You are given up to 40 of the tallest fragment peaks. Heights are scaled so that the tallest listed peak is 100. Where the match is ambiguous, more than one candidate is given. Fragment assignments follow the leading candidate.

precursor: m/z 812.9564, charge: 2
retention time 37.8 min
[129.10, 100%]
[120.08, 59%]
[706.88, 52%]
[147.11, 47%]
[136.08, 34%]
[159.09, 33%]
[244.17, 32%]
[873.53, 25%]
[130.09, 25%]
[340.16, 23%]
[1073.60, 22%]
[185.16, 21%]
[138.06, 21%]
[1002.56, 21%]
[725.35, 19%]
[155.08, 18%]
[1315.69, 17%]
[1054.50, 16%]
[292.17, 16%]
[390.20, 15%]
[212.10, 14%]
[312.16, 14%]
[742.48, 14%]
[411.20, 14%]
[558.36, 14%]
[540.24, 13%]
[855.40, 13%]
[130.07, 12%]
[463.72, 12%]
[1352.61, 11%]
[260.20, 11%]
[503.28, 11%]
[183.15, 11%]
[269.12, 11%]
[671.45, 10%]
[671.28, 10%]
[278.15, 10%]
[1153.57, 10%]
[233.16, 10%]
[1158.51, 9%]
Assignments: 147.11: y1 +K, 260.20: y2 +I, 558.36: y5 +AQV, 671.45: y6 +L, 742.48: y7 +A, 873.53: y8 +M, 1002.56: y9 +E, 1073.60: y10 +A, 1315.69: y14, 706.88: y15 2+ +P, 129.10: y1-H2O, 130.09: y1-NH3, 185.16: a2, 212.10: internal-PGG, 269.12: internal-PGGG, 340.16: internal-PGGGA, 411.20: internal-PGGGAA
Top candidate: VLPGGGAAEMALAQVIK
Certainty: 99%
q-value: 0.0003
Residues the ladder does not order: V1-L2, G4-A7, A13-V15

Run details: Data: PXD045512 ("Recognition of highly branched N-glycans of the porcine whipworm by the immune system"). Sampled organism(s): Trichuris suis. The study characterises N-glycans of the porcine whipworm Trichuris suis and tests their recognition by lectins, C-reactive protein and infected pig sera using a natural glycan microarray. The deposited LC-MS/MS run is a proteomic identification of a selected SDS-PAGE gel band from worm material. Digest: trypsin. Acquisition instrument: Q Exactive.